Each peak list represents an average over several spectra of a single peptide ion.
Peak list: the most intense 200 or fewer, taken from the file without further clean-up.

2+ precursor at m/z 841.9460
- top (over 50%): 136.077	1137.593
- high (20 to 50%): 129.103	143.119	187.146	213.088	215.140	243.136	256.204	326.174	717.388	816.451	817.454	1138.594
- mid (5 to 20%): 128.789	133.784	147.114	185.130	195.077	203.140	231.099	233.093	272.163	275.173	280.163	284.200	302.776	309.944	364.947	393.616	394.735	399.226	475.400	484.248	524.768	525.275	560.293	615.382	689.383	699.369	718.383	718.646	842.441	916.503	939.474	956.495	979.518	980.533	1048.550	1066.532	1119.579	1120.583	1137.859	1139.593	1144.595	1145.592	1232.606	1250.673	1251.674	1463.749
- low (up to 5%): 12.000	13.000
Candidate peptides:
1) KSTAESIVYSALETLA (probable)
Modifications: none
Calculated mass: 1681.8774 Da
Protein's organism: Escherichia coli
Ions assigned: 136.077 (Imm-Y) | 1137.593 (b11) | 816.451 (b8) | 215.140 (int. TL) | 717.388 (b7) | 1138.594 (b11 13C) | 187.146 (int. TL-CO) | 243.136 (int. LE) | 213.088 (int. ET-H2O) | 817.454 (b8 13C) | 1066.532 (b10) | 979.518 (b9) | 185.130 (y2-H2O) | 525.275 (b10-H2O++ 13C) | 203.140 (y2) | 1048.550 (b10-H2O) | 1250.673 (b12) | 699.369 (b7-H2O) | 1139.593 (b11 13C2) | 1251.674 (b12 13C) | 524.768 (b10-H2O++) | 231.099 (int. ET) | 980.533 (b9 13C) | 1119.579 (b11-H2O) | 560.293 (b11-H2O++) | 689.383 (a7) | 272.163 (int. SAL) | 1120.583 (b11-H2O 13C) | 1463.749 (b14-NH3) | 718.383 (b7 13C)

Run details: This sample is of Escherichia coli origin. The fragments were produced by HCD.